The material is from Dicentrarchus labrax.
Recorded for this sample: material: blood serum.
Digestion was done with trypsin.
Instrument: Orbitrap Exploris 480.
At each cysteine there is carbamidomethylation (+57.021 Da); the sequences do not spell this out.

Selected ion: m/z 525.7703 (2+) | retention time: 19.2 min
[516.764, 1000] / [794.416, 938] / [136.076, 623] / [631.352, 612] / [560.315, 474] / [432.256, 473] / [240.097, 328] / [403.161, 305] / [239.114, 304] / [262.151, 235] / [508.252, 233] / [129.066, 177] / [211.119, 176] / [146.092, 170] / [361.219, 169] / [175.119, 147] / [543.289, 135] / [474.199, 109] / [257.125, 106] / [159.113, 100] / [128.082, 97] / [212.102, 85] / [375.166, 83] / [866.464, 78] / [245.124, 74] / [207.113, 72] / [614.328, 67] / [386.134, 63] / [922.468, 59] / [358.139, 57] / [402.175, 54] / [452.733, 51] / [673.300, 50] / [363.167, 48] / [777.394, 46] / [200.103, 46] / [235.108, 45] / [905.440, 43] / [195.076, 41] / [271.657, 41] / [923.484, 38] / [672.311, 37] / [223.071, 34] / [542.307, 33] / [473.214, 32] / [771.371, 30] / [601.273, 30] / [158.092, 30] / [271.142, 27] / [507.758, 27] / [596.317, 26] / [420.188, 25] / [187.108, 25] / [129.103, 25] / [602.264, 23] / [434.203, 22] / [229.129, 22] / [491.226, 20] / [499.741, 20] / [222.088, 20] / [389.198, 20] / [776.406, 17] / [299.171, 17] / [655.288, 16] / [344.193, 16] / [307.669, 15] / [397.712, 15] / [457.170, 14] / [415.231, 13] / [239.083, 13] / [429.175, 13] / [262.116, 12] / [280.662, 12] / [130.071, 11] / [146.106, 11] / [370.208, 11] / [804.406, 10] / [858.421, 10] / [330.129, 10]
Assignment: QQYAQAVSR
Assignment confidence: 99%
Modifications: none; Elemental formula: C44H71N15O15; Theoretical neutral mass: 1049.5254 Da; Mass error: +0.6 ppm; Bonds covered: 8 of 8; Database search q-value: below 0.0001; Organism: Dicentrarchus labrax; Observed mass: 1049.526 Da
Peak identities:
| m/z | ion |
|---|---|
| 175.12 | y1 |
| 262.15 | y2 |
| 361.22 | y3 |
| 432.26 | y4 |
| 560.32 | y5 |
| 280.66 | y5²⁺ |
| 631.35 | y6 |
| 794.42 | y7 |
| 397.71 | y7²⁺ |
| 922.47 | y8 |
| 257.13 | b2 |
| 420.19 | b3 |
| 491.23 | b4 |
| 158.09 | y1-NH3 |
| 245.12 | y2-NH3 |
| 344.19 | y3-NH3 |
| 415.23 | y4-NH3 |
| 542.31 | y5-H2O |
| 543.29 | y5-NH3 |
| 271.66 | y5-H2O²⁺ |
| 614.33 | y6-NH3 |
| 307.67 | y6-NH3²⁺ |
| 776.41 | y7-H2O |
| 777.39 | y7-NH3 |
| 389.20 | y7-NH3²⁺ |
| 905.44 | y8-NH3 |
| 452.73 | y8-H2O²⁺ |
| 239.11 | b2-H2O |
| 240.10 | b2-NH3 |
| 402.18 | b3-H2O |
| 403.16 | b3-NH3 |
| 473.21 | b4-H2O |
| 474.20 | b4-NH3 |
| 601.27 | b5-H2O |
| 672.31 | b6-H2O |
| 673.30 | b6-NH3 |
| 771.37 | b7-H2O |
| 229.13 | a2 |
| 516.76 | parent-H2O²⁺ |
| 159.11 | int(VS-CO) |
| 187.11 | int(VS) |
| 200.10 | int(AQ) |
| 207.11 | int(YA-CO) |
| 235.11 | int(YA) |
| 271.14 | int(AQA) |
| 299.17 | int(QAV) |
| 363.17 | int(QYA) |
| 370.21 | int(AQAV) |
| 434.20 | int(YAQA) |
| 136.08 | imm Y |